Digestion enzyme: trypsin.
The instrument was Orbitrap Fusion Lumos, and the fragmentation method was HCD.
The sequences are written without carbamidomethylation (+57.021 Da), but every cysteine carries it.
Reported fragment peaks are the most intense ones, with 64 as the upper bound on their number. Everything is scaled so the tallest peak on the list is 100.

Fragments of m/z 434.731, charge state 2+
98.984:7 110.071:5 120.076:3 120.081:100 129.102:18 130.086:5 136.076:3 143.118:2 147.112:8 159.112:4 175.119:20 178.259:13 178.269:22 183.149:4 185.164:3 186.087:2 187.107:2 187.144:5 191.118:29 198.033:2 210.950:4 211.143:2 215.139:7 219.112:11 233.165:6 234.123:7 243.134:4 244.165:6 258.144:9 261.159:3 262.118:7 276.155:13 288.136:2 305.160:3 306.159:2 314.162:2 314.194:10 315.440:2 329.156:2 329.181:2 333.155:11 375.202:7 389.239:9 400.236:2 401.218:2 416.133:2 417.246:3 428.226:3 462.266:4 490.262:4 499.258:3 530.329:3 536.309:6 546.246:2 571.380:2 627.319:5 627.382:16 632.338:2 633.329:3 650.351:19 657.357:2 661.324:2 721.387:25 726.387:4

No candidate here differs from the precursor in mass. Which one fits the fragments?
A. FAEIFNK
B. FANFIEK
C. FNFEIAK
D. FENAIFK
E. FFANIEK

Option B.

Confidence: 99%
Matched peaks:
120.081	imm. F
129.102	y1-H2O
130.086	y1-NH3
147.112	y1
186.087	internal AN
191.118	a2
215.139	internal IE-CO
219.112	b2
233.165	internal FI-CO
234.123	internal NF-CO
243.134	internal IE
258.144	y2-H2O
261.159	internal FI
262.118	internal NF
276.155	y2
305.160	a3
333.155	b3
375.202	internal NFI
389.239	y3
536.309	y4
632.338	y5-H2O
633.329	y5-NH3
650.351	y5
721.387	y6